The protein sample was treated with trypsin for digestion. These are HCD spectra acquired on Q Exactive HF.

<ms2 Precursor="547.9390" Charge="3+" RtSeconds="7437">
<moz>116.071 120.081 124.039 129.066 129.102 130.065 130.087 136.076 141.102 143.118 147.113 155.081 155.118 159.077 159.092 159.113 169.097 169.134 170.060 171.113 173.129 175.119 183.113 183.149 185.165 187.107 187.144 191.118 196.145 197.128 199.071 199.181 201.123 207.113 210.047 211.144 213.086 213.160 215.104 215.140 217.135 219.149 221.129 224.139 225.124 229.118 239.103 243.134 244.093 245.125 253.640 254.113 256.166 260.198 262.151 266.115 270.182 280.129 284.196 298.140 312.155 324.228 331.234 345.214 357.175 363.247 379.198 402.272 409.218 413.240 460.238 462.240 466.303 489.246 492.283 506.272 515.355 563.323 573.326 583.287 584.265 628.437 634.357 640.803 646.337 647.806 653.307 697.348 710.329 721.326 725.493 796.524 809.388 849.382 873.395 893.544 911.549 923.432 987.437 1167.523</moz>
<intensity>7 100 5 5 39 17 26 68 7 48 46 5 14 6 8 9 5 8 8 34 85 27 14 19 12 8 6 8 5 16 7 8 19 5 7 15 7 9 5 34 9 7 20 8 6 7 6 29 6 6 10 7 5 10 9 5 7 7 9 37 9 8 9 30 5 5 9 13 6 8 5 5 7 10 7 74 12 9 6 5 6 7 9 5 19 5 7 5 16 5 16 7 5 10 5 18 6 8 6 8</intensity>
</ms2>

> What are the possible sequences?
{"AVIELENYGM[+15.9949]PFSR": "firm, 99%"}

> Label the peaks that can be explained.
imm F at 120.081, y4 at 506.272, imm Y at 136.076, a2 at 143.118, b2 at 171.113, y1 at 175.119, y6 at 710.329, y4-NH3 at 489.246, y4^2+ at 253.640, b3 at 284.196, y2 at 262.151, b4 at 413.240, y8-CH4SO at 923.432, y5 at 653.307, y8 at 987.437, y2-NH3 at 245.125, y3 at 409.218, y7 at 873.395, int. LEN at 357.175